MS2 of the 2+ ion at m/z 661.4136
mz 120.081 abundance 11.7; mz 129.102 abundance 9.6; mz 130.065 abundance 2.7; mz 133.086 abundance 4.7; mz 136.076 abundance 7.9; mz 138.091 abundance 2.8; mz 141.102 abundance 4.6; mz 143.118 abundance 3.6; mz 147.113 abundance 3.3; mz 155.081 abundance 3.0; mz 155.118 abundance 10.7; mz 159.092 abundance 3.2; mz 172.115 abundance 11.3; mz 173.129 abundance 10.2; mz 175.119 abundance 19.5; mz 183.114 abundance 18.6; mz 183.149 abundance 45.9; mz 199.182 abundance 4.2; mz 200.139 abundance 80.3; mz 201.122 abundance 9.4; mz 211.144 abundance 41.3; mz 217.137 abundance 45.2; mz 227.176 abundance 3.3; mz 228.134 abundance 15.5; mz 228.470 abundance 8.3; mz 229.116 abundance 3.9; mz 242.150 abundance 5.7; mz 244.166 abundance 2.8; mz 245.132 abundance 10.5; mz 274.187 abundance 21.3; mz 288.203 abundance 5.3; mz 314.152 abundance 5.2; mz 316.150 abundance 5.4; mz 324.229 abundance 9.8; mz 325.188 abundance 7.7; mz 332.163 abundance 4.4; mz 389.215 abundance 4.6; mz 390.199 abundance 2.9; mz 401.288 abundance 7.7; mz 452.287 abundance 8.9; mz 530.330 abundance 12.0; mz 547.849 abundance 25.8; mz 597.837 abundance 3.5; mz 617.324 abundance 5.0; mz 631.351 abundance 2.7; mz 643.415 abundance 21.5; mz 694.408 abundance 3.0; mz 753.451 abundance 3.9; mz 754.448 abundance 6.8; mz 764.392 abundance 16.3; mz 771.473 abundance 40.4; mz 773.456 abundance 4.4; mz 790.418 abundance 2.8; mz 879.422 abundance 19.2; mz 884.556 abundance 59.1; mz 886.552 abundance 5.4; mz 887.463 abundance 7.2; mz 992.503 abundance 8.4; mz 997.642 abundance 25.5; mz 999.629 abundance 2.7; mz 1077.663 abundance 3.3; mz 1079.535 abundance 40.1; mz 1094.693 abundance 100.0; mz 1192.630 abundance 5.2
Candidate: NLPLLQIELLR
Probability: 99%
PTMs: none; Formula: C61H108N16O16; Theoretical neutral mass: 1320.8129 Da; Error: -0.2 ppm; Protein: tRNA (cytosine(34)-C(5))-methyltransferase, mitochondrial (NSUN3, Q9H649); Protein's organism: Homo sapiens; Precursor neutral mass: 1320.813 Da; Residues whose order the peaks leave open: N1-L2
Marked peaks: 175.119 y1, 183.149 internal LP-CO, 199.182 internal LL-CO, 200.139 a2, 211.144 internal LP, 227.176 internal LL, 228.134 b2, 242.150 internal LQ, 288.203 y2, 324.229 internal LPL, 325.188 b3, 401.288 y3, 452.287 internal PLLQ, 530.330 y4, 547.849 y9 2+, 643.415 y5, 754.448 y6-NH3, 771.473 y6, 884.556 y7, 997.642 y8, 1077.663 y9-NH3, 1094.693 y9
Probably mixed in: MLSLDFLDDVR [z=2] - 245.132 b2, 274.187 y2, 332.163 b3, 389.215 y3, 617.324 y5, 764.392 y6, 879.422 y7, 992.503 y8, 1079.535 y9

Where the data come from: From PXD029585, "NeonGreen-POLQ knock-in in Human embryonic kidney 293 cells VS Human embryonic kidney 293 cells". Material from Homo sapiens was analysed. Conditions of this sample: strain: HEK-293T; material: nuclear extract; extract: mNeonGreen-Trap immunoprecipitation. enzyme=trypsin. Run on Orbitrap Exploris 480, fragmented with HCD.